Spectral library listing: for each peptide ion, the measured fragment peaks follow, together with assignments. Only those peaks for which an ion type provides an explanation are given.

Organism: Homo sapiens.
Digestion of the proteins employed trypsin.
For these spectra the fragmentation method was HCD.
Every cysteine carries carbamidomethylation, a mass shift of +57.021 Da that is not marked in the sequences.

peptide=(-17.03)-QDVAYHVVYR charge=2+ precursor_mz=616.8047
110.072 (37) immonium H
136.076 (43) immonium Y
175.119 (49) y1
237.134 (13) internal HV
298.140 (29) a3
326.135 (58) b3
337.193 (54) y5^2
338.182 (20) y2
369.176 (14) a4
397.172 (44) b4
418.725 (19) y6^2
437.251 (56) y3
454.244 (23) y7^2
536.322 (72) y4
673.378 (100) y5
697.292 (28) b6
836.450 (49) y6
907.481 (26) y7
Certainty: very high

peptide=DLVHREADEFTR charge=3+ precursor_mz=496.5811
110.072 (21) immonium H
120.081 (19) immonium F
175.119 (23) y1
201.124 (100) a2
229.118 (28) b2
387.521 (11) y9^3
420.543 (16) y10^3
512.245 (19) y8^2
552.272 (24) y4
580.776 (83) y9^2
630.310 (70) y10^2
738.329 (5) y6
867.376 (5) y7
Certainty: very high

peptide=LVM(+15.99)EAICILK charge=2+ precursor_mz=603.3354
129.102 (31) y1-H2O
130.086 (20) y1-NH3
147.113 (34) y1
185.165 (100) a2
213.160 (34) b2
260.197 (17) y2
345.157 (12) internal AIC
348.122 (15) internal M(+15.99)EA
387.207 (12) internal ICI
461.206 (9) internal M(+15.99)EAI
533.313 (33) y4
646.399 (20) y5
717.434 (28) y6
846.478 (25) y7
929.516 (31) y8-CH4SO
993.516 (16) y8
994.516 (18) y8 iso1
Certainty: very high

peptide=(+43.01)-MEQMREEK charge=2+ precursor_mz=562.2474
84.045 (18) immonium E-H2O
84.081 (100) immonium K-NH3
102.055 (38) immonium E
104.053 (87) immonium M
129.103 (92) y1-H2O
130.086 (66) y1-NH3
147.059 (73) a1
147.113 (75) y1
175.054 (62) b1
258.146 (37) y2-H2O
276.157 (32) y2
304.096 (10) b2
410.703 (16) y6^2
475.221 (22) y7^2
553.734 (38) precursor-NH3^2
692.333 (58) y5
820.392 (63) y6
949.427 (65) y7
977.372 (13) b7
Certainty: very high